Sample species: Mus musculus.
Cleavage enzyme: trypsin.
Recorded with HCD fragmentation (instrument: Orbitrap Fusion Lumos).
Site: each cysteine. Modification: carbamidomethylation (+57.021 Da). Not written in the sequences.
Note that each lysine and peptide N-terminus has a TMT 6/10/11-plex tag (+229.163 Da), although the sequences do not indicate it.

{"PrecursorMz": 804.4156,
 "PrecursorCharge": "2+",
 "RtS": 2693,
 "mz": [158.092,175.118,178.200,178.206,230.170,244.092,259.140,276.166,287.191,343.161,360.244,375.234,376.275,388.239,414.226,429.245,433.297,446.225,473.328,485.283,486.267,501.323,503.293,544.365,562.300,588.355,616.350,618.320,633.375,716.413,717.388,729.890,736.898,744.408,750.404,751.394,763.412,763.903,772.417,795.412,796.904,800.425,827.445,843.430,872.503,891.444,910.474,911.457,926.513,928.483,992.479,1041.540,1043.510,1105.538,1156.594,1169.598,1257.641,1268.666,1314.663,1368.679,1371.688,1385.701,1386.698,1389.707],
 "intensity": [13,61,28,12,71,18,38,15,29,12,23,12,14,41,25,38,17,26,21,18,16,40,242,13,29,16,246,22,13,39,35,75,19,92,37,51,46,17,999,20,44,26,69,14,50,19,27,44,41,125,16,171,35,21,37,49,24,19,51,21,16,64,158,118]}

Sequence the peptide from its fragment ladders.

The 2+ precursor at m/z 804.4156 corresponds to a neutral mass of 1606.817 Da.

y series | from C-terminus | start H2O + H+ (19.018):
y1 175.118: +156.100 = R
y2 276.166: +101.048 = T
y3 375.234: +99.068 = V
y4 503.293: +128.059 = Q
y5 618.320: +115.027 = D
y6 717.388: +99.068 = V
y8 992.479: +275.091 = possibly M(+15.99) + Q (order not shown)
Step from the final y ion to the whole peptide (MH+): 615.34 = a gap, not read here

Start at 1.007 (a proton) and follow the b series from the N-terminus:
b1 287.191: +286.184 = G with the terminal +229.16
b2 388.239: +101.048 = T
b3 501.323: +113.084 = L/I
b4 616.350: +115.027 = D
b5 744.408: +128.058 = Q
b6 891.444: +147.036 = M(+15.99)
b8 1105.538: +214.094 = possibly D + V (order not shown)

This spectrum was matched to GTLDQM[Oxidation]VDQVTR, which has a computed mass of 1606.819 Da. The mass differences alone cannot distinguish L from I.

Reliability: secure
Interpreted peaks:
y1 175.12
y2 276.17
y3 375.23
y4 503.29
y5 618.32
y6 717.39
y8 992.48
b1 287.19
b2 388.24
b3 501.32
b4 616.35
b5 744.41
b6 891.44
b8 1105.54
y1-NH3 158.09
y2-NH3 259.14
y4-H2O 485.28
y4-NH3 486.27
y7-CH4SO 800.43
y8-CH4SO 928.48
y9-CH4SO 1043.51
y10-CH4SO 1156.59
y11-CH4SO 1257.64
b6-CH4SO 827.45
b7-CH4SO 926.51
b8-CH4SO 1041.54
b9-CH4SO 1169.60
b10-CH4SO 1268.67
b10-H2O 1314.66
a2 360.24
a3 473.33
a4 588.36
a5 716.41
precursor-CH4SO^2 772.42
precursor-H2O^2 795.41
internal VDQ 343.16
cleaved tag 230.17